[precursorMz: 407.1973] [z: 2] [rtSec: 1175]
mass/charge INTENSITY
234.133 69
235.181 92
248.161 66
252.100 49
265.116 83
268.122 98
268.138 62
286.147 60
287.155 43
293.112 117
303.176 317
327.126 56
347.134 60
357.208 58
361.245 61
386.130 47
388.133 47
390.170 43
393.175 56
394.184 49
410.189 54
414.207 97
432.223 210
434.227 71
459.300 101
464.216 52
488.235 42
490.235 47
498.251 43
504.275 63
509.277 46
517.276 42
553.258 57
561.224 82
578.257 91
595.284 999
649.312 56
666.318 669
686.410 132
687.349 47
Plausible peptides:
  FAYEGAR - confident
Modified residues: none
Elemental formula: C37H52N10O11
Monoisotopic mass: 812.3817 Da
Precursor error: -2.0 ppm
Bonds covered: 4 of 6
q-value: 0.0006
From protein: Outer membrane protein oprM (CCNA_03299, A0A0H3CB93)
Protein's organism: Caulobacter vibrioides
Measured neutral mass: 812.380 Da
Matched peaks: 265.12 (internal-YE-28); 286.15 (y3-17); 293.11 (internal-YE); 303.18 (y3); 414.21 (y4-18); 432.22 (y4); 578.26 (y5-17); 595.28 (y5); 666.32 (y6)

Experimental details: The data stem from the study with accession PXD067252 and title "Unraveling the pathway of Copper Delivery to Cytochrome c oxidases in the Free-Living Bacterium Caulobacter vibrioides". Biological source: Caulobacter vibrioides NA1000. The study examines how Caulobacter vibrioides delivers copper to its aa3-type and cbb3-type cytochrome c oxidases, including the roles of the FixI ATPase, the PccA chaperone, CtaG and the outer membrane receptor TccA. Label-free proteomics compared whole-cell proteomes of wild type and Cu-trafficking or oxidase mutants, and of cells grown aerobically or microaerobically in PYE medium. The sample: strain: NA1000; material: whole cells. The protease used was trypsin. The spectra were recorded on timsTOF Pro.